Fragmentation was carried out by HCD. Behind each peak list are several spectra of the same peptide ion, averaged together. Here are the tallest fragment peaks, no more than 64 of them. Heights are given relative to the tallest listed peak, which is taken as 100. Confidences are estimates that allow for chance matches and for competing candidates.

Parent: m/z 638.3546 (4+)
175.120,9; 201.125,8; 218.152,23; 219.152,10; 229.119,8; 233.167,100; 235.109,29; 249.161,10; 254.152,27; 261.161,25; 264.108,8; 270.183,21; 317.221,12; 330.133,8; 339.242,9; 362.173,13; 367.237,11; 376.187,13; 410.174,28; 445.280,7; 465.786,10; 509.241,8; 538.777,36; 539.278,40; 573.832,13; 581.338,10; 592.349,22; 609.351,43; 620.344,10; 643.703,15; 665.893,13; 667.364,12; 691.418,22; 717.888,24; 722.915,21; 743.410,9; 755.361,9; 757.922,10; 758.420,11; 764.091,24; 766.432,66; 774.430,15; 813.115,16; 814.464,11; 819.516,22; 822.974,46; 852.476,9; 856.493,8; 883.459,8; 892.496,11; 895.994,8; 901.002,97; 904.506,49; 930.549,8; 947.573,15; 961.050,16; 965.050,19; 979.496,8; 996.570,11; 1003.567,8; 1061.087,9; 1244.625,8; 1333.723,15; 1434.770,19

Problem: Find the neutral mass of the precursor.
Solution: 2549.389 Da [(m/z − 1.00728) × 4].

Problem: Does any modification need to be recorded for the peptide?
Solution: Modifications to report: none.

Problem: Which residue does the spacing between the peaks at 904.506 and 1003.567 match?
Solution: The gap amounts to 99.061; the matching residue is valine (V) at residue mass 99.068.

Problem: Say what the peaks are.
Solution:
- y2 +AK, 218.152
- y3 +V, 317.221
- y4 +Q, 445.280
- y5 +F, 592.349
- y6 +V, 691.418
- y7 +K, 819.516
- y8 +Q, 947.573
- y10^2 +DV, 581.338
- y12 +GD, 1333.723
- y12^2, 667.364
- y13 +T, 1434.770
- y13^2, 717.888
- y14^2 +I, 774.430
- y16^2 +GV, 852.476
- y17^2 +P, 901.002
- y18^2 +K, 965.050
- y18^3, 643.703
- y21^3 +DFV, 764.091
- y22^3 +F, 813.115
- b2 +IF, 261.161
- b3 +D, 376.187
- b8, 904.506
- b9 +V, 1003.567
- b11^2 +IT, 609.351
- y2-NH3, 201.125
- y8-NH3, 930.549
- y17-NH3^2, 892.496
- a2, 233.167
- internal-PGV, 254.152
- internal-GVI, 270.183
- internal-DDV, 330.133
- internal-DFV, 362.173
- internal-PGVI, 367.237
- internal-FDF, 410.174
- internal-FDFV, 509.241

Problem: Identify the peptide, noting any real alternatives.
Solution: IFDFVKPGVITGDDVQKVFQVAK
Probability: 0.99
Other contenders: none in contention